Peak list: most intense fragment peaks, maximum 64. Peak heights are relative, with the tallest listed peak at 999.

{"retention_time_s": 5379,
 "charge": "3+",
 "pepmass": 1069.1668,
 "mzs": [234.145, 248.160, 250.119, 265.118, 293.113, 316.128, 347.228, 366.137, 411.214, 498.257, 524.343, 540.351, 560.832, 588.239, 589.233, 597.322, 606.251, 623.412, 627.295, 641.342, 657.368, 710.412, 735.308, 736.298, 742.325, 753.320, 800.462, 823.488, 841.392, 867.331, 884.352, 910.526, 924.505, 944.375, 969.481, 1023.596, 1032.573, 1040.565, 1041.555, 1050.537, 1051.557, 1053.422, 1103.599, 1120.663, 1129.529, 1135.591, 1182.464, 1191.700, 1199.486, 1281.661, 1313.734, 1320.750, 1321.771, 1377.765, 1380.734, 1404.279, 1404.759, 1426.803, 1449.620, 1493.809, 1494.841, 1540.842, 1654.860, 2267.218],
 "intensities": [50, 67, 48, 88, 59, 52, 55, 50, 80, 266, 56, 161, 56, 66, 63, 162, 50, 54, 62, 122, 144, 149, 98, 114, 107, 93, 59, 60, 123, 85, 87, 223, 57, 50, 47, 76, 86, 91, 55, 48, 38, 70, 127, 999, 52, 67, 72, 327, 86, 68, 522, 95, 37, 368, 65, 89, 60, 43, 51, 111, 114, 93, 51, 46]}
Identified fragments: {"248.160": "y2 +TK", "498.257": "y4 +SY", "597.322": "y5 +V", "710.412": "y6 +L", "823.488": "y7 +L", "910.526": "y8 +S", "1023.596": "y9 +L", "1120.663": "y10 +P", "560.832": "y10^2+", "1191.700": "y11 +A", "1320.750": "y12 +Q(deam)", "1377.765": "y13 +G", "1540.842": "y14 +Y", "1654.860": "y15 +N", "293.113": "b2 +EY", "606.251": "b5 +ANQ", "753.320": "b6 +F", "884.352": "b7 +M", "1199.486": "b9 +WE", "588.239": "b5-H2O", "589.233": "b5-NH3", "735.308": "b6-H2O", "736.298": "b6-NH3", "867.331": "b7-NH3", "1053.422": "b8-NH3", "1182.464": "b9-NH3", "265.118": "a2", "316.128": "internal WE", "524.343": "internal PLSLL", "623.412": "internal PLSLLV"}
Interpretation: EYANQFMWEYSTNYGQ(deam)APLSLLVSYTK at M+1
Assignment confidence: 85%
Close rivals: anything else (confidence 15%)
PTMs: deamidation on Q16; Theoretical neutral mass: 3203.4798 Da; Explained intensity: 58%; Species: Homo sapiens; Residues the ladder does not order: E1-Y2, A3-Q5, W8-E9, Y10-T12, S24-Y25, T26-K27

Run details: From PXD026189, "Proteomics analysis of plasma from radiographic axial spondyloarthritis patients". The sample originates from Homo sapiens. Sample conditions: material: depleted plasma; time: baseline; treatment: none (pre-treatment); clinical group: axial spondyloarthritis, responder. The sample was digested using trypsin. Spectra were acquired on Q Exactive HF.